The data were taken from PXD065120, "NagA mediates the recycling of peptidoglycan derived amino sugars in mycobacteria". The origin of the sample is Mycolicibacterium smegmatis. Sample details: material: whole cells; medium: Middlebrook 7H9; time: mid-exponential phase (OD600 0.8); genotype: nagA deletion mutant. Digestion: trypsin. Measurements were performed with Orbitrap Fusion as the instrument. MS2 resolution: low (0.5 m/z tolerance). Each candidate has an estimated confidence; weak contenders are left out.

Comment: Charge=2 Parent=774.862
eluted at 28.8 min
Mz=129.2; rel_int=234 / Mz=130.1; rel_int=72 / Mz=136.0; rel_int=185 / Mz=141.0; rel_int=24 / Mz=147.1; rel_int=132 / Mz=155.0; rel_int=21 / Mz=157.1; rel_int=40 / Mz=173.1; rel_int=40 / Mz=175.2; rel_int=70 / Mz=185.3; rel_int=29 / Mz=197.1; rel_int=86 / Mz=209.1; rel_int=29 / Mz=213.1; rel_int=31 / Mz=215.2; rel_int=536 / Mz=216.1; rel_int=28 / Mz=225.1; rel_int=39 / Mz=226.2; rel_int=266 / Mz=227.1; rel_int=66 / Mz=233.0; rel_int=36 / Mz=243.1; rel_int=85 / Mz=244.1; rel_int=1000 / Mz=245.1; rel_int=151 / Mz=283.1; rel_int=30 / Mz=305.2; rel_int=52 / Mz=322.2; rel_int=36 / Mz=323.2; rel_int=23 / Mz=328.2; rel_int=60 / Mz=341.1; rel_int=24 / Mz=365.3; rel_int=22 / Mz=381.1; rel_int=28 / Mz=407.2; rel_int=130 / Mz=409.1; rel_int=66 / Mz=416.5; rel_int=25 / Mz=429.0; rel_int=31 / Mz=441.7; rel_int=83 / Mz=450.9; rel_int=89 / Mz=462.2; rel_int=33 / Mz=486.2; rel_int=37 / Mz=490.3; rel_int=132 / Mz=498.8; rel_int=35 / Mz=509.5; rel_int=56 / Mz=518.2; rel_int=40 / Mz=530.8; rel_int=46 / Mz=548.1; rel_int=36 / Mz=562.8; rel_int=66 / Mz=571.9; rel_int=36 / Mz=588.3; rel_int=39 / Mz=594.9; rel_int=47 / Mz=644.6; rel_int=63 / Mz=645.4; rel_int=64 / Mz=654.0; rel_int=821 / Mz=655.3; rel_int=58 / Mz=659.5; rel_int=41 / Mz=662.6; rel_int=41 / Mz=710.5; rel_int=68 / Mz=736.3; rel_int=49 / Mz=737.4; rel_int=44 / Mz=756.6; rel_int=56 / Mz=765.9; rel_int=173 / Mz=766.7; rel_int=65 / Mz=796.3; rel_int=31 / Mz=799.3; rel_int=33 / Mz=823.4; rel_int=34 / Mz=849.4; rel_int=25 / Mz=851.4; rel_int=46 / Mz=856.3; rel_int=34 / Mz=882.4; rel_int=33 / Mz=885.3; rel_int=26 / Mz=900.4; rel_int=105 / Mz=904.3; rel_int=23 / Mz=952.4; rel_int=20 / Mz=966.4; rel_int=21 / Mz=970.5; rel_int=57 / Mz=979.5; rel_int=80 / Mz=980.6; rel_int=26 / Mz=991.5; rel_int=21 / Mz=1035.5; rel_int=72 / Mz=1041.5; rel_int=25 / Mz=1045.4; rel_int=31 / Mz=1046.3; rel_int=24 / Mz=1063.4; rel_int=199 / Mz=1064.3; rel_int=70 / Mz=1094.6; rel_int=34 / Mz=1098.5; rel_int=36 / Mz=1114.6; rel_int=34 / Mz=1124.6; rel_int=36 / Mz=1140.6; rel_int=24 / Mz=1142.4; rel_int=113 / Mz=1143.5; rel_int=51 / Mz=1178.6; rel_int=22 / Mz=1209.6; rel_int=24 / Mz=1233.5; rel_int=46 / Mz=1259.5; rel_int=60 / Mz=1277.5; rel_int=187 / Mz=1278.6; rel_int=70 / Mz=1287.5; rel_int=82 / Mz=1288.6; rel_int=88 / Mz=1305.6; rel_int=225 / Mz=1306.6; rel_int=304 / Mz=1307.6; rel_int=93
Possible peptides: {"ELPDDERDATYPK": "99%"}
Modifications: none
Calculated monoisotopic mass: 1547.7104 Da
Explained intensity: 60%
Backbone bonds with an ion: 8 of 12
Protein: Hemerythrin HHE cation binding domain protein (MSMEI_2929, I7FKZ9)
Protein's organism: Mycolicibacterium smegmatis
Measured neutral mass: 1547.709 Da
Peaks accounted for: 244.1 (y2) | 654.0 (y11++) | 215.2 (a2) | 1306.6 (y11) | 226.2 (y2-H2O) | 129.2 (y1-H2O) | 1305.6 (b11) | 1277.5 (a11) | 136.0 (Imm-Y) | 765.9 (p-H2O++) | 147.1 (y1) | 490.3 (y8++ or y4-H2O) | 407.2 (y3) | 1142.4 (b10) | 1307.6 (y11 iso1) | 1288.6 (y11-H2O or b11-NH3) | 243.1 (b2) | 1287.5 (b11-H2O) | 979.5 (y8) | 970.5 (b8) | 1143.5 (b10 iso1) | 225.1 (b2-H2O) | 1124.6 (b10-H2O) | 322.2 (b3-H2O) | 980.6 (y8 iso1) | 1041.5 (b9) | 1209.6 (y10) | 952.4 (b8-H2O)